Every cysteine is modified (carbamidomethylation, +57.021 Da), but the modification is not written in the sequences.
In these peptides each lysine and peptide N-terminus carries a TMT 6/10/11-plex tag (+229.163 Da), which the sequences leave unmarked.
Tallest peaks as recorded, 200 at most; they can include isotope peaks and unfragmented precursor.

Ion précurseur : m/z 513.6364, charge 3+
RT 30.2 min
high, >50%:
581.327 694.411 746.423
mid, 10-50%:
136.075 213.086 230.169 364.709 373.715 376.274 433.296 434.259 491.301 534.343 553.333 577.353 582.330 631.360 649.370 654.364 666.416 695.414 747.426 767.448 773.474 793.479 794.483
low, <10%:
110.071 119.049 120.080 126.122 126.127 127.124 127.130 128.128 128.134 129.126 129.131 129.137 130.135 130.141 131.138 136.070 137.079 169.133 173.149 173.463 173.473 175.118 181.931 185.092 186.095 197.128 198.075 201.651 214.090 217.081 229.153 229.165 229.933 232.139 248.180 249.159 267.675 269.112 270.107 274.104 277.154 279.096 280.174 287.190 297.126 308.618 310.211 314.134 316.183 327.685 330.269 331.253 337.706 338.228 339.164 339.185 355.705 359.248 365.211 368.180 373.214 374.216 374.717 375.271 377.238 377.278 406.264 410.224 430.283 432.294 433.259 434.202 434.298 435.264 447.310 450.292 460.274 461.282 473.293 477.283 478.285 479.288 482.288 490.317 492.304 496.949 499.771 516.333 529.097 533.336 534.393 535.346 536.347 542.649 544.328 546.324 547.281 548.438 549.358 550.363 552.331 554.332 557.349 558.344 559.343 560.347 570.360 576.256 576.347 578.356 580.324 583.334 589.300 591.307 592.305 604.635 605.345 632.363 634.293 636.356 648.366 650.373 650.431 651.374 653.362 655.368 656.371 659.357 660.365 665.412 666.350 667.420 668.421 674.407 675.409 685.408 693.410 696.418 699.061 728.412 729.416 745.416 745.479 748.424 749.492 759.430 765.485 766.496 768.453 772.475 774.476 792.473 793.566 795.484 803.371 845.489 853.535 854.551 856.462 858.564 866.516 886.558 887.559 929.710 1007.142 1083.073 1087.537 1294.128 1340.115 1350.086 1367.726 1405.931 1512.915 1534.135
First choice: GFFLVPDTGK (confident)
Modifications: only the fixed ones; Monoisotopic mass: 1537.8910 Da; Precursor mass error: -2.4 ppm; Intensity explained: 69%; Cleavages seen: 9 of 9; Source protein: Putative pre-mRNA splicing factor (CTHT_0071250, G0SFL3); Location: 2244-2253; Protein's organism: Chaetomium thermophilum; Measured neutral mass: 1537.887 Da; Stretches of unproven order: none
Assignments: 120.080 imm. F, 126.122 tag reporter, 126.127 tag reporter, 127.124 tag reporter, 127.130 tag reporter, 128.128 tag reporter, 128.134 tag reporter, 129.126 tag reporter, 129.131 tag reporter, 129.137 tag reporter, 130.135 tag reporter, 130.141 tag reporter, 131.138 tag reporter, 169.133 internal-VP-CO, 185.092 internal-PD-CO, 186.095 internal-PD-CO isotope, 197.128 internal-VP, 213.086 internal-PD, 214.090 internal-PD isotope, 217.081 internal-DT, 230.169 whole tag, 267.675 y3++, 274.104 internal-DTG, 287.190 b1, 310.211 internal-LVP, 314.134 internal-PDT, 316.183 y4-H2O++, 359.248 y1-NH3, 364.709 y5-H2O++, 365.211 y5-H2O++ isotope, 373.715 y5++, 374.216 y5++ isotope, 374.717 y5++ 2nd isotope, 376.274 y1, 377.278 y1 isotope, 406.264 a2, 433.296 y2, 434.259 b2, 434.298 y2 isotope, 435.264 b2 isotope, 516.333 y3-H2O, 534.343 y3, 535.346 y3 isotope, 536.347 y3 2nd isotope, 581.327 b3, 582.330 b3 isotope, 583.334 b3 2nd isotope, 631.360 y4-H2O, 632.363 y4-H2O isotope, 649.370 y4, 650.373 y4 isotope, 651.374 y4 2nd isotope, 666.416 a4, 667.420 a4 isotope, 668.421 a4 2nd isotope, 694.411 b4, 695.414 b4 isotope, 696.418 b4 2nd isotope, 728.412 y5-H2O, 729.416 y5-H2O isotope, 746.423 y5, 747.426 y5 isotope, 748.424 y5 2nd isotope, 765.485 a5, 793.479 b5, 794.483 b5 isotope, 795.484 b5 2nd isotope, 845.489 y6

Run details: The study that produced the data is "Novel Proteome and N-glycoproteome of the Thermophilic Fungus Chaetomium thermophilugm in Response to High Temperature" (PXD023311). The material is from Thermochaetoides thermophila. Sample conditions: strain: CGMCC 3.17990; material: mycelium; medium: CCM medium; time: 3 days growth; temperature: 30, 50 and 55 °C mixed in one TMT set; fraction: 1. Proteolysis: trypsin. The peptide ions were fragmented by HCD; the mass spectrometer was Q Exactive Plus.